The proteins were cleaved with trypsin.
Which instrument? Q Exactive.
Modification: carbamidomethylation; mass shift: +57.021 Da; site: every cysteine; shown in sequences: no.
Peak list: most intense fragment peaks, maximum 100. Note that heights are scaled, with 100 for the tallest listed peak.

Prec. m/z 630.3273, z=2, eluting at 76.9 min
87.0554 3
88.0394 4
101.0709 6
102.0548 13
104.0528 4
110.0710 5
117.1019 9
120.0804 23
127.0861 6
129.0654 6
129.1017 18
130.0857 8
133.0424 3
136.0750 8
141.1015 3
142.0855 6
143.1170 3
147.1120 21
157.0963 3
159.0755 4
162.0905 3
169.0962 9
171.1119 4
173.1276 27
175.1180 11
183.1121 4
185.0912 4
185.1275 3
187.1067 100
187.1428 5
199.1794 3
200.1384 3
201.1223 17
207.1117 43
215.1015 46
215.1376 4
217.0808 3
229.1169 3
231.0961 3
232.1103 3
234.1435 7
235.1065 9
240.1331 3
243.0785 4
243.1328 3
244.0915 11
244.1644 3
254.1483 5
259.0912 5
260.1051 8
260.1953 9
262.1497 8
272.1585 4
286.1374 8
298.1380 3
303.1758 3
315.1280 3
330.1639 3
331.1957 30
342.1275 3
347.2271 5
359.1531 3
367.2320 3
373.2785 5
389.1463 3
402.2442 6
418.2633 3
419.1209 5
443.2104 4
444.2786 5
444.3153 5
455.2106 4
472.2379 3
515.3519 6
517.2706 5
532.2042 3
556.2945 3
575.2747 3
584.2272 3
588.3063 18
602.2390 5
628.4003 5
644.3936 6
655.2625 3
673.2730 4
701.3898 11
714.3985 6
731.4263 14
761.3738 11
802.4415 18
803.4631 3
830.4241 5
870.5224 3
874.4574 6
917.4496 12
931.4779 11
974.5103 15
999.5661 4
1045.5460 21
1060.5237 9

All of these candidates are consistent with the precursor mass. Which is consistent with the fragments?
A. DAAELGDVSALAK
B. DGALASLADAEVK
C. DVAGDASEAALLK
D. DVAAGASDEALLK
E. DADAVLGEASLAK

C, DVAGDASEAALLK. b and y ions matched to peaks: 1 for A, 2 for B, 11 for C, 8 for D and 2 for E.

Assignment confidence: 0.99
Peak assignments: 187.11 [a2]; 215.10 [b2]; 147.11 [y1]; 1045.55 [y11]; 129.10 [y1-H2O]; 974.51 [y10]; 731.43 [y7]; 102.05 [E immonium]; 244.09 [internal AGD]; 260.20 [y2]; 130.09 [y1-NH3]; 286.14 [b3]; 515.35 [y5]; 644.39 [y6]; 714.40 [y7-NH3]; 373.28 [y3]; 444.32 [y4]; 88.04 [a1]; 315.13 [internal AGDA]; 359.15 [internal ASEA]
Likely co-fragmented peptide: SLEETLADVQR, 2+, precursor 630.83. Ions: 175.12 [y1]; 201.12 [b2]; 303.18 [y2]; 330.16 [b3]; 402.24 [y3]; 517.27 [y4]; 588.31 [y5]; 701.39 [y6]; 802.44 [y7]; 931.48 [y8]; 1060.52 [y9]